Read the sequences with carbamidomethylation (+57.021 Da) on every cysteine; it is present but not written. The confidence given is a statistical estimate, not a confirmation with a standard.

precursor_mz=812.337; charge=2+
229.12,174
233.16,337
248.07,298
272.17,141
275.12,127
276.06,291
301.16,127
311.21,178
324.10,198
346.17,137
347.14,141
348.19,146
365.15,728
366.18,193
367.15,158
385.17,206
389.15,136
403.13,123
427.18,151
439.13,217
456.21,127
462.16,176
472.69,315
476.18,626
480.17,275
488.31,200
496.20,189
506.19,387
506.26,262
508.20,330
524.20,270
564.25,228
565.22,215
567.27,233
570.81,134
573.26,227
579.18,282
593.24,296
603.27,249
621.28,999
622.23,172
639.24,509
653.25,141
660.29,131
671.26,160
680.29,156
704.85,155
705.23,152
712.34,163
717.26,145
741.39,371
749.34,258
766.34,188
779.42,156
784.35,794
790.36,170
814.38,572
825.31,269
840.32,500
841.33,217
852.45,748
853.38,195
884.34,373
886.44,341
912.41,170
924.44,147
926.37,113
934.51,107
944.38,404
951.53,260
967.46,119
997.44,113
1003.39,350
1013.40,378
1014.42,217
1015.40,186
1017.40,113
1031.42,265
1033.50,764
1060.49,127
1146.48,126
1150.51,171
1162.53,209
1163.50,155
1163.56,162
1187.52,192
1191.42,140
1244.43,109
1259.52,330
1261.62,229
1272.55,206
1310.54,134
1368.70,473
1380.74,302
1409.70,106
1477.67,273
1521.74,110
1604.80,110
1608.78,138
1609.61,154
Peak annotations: y3 +CSV 365.15, y4 +D 480.17, y6 +SL 680.29, y7 +C 840.32, y8 +Y 1003.39, b3 +LFS 348.19, b5 +SA 506.26, b6 +D 621.28, b7 +Y 784.35, b8 +C 944.38, b9 +S 1031.42, b11 +LD 1259.52, y3-H2O 347.14, y4-H2O 462.16, b7-H2O 766.34, b8-H2O 926.37, b9-H2O 1013.40, a2 233.16, int. LDC 389.15, int. DYC 439.13, int. CSLD 476.18
Suggested sequence: LFSSADYCSLDCSV - confident, 99%
Mods: only the fixed ones
Molecular formula: C68H102N16O26S2
Calculated monoisotopic mass: 1622.6593 Da
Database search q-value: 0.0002
From protein: Solute carrier family 52, riboflavin transporter, member 3 (Slc52a3, Q9D6X5)
Residues: 447-460
Organism: Mus musculus

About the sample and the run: The sample comes from Mus musculus. Sample details: material: sperm from caudal epididymis; time: 8 weeks old; multiplexed genotypes: Tmem232 knockout and wild type. Digestion of the proteins employed trypsin. Instrument: timsTOF Pro. Multiply charged fragments may be listed at their singly charged m/z, since the data were charge-deconvoluted.